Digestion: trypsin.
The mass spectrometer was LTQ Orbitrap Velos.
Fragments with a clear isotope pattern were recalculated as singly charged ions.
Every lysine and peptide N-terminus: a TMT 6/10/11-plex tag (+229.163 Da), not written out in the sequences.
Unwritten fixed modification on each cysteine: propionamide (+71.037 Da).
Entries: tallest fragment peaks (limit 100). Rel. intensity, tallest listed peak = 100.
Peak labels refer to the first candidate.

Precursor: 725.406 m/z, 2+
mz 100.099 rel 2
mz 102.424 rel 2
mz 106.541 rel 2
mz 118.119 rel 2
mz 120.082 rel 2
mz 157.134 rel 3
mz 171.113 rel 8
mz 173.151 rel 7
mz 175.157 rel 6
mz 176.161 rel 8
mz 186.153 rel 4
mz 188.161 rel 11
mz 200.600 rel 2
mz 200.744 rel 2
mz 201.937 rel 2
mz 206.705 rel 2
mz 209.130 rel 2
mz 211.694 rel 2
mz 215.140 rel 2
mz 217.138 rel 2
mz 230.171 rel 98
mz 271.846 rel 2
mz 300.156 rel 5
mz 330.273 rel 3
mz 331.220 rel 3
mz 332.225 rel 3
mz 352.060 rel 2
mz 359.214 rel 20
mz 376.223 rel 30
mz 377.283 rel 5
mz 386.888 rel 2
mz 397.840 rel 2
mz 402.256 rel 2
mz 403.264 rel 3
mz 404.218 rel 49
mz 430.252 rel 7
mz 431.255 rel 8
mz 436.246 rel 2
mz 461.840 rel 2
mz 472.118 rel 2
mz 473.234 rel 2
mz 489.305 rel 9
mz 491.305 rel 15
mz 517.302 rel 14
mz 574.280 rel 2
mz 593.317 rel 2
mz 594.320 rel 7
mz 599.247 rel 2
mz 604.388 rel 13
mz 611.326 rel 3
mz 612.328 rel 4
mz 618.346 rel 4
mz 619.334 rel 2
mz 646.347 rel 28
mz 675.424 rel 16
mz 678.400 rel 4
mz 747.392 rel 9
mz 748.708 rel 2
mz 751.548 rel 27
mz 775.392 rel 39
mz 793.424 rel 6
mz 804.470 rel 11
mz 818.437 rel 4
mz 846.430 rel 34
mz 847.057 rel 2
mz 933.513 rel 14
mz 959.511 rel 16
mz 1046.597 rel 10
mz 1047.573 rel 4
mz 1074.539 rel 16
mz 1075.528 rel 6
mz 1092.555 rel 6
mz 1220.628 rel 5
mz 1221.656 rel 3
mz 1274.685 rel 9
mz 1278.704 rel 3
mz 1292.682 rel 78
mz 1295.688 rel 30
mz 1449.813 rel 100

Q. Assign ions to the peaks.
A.
y2 +DK: 491.305
y3 +I: 604.388
y4 +A: 675.424
y5 +E: 804.470
y6 +E: 933.513
y7 +I: 1046.597
b1 +C: 404.218
b2 +I: 517.302
b3 +E: 646.347
b4 +E: 775.392
b5 +A: 846.430
b6 +I: 959.511
b7 +D: 1074.539
a1: 376.223
a2: 489.305
a3: 618.346
a4: 747.392
a5: 818.437
precursor: 1449.813
int. AID: 300.156
intact tag: 230.171

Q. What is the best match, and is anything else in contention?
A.
  CIEEAIDK, 99%

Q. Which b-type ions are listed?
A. b1, b2, b3, b4, b5, b6 and b7.

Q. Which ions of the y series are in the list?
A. y2, y3, y4, y5, y6 and y7.

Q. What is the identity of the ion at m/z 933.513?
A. m/z 933.513 represents y6, namely the last 6 residues (EEAIDK), charge 1+.